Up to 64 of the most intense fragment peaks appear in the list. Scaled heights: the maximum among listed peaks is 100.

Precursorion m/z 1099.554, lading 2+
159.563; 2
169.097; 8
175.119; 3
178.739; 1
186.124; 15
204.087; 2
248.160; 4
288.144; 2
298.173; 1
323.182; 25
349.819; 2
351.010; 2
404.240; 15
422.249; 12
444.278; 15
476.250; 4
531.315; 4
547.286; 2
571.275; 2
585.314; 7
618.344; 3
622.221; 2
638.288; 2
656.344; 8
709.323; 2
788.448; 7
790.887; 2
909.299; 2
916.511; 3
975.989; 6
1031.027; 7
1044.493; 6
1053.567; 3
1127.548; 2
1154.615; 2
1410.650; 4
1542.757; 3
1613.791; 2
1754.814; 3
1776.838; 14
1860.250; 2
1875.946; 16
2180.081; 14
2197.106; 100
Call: HK[+57.0215]VYAC[+57.0215]EVTHQGLSSPVTK (prob. 55%) / H[+57.0215]KVYAC[+57.0215]EVTHQGLSSPVTK (prob. 10%) / [+57.0215]-HKVYAC[+57.0215]EVTHQGLSSPVTK (prob. 5%)
These differ only in where the modification sits.
Measured neutral mass: 2197.093 Da
Fragment annotation (top candidate):
248.160	y2
298.173	internal PVT
323.182	b2
404.240	b3-H2O
422.249	b3
444.278	y4
531.315	y5
585.314	b4
618.344	y6
656.344	b5
788.448	y8
790.887	b13^2
916.511	y9
975.989	b17^2
1031.027	y18^2
1044.493	b8
1053.567	y10
1127.548	b9-H2O
1154.615	y11
1410.650	b11
1542.757	y14
1613.791	y15
1754.814	b15
1776.838	y16
1875.946	y17

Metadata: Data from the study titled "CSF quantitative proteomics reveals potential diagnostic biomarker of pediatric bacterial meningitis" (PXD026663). The sample material stems from Homo sapiens. Cleavage enzyme: trypsin. Instrument for these spectra: Q Exactive. These are deconvoluted peaks, so an ion of higher charge, the precursor included, can appear at its 1+ m/z.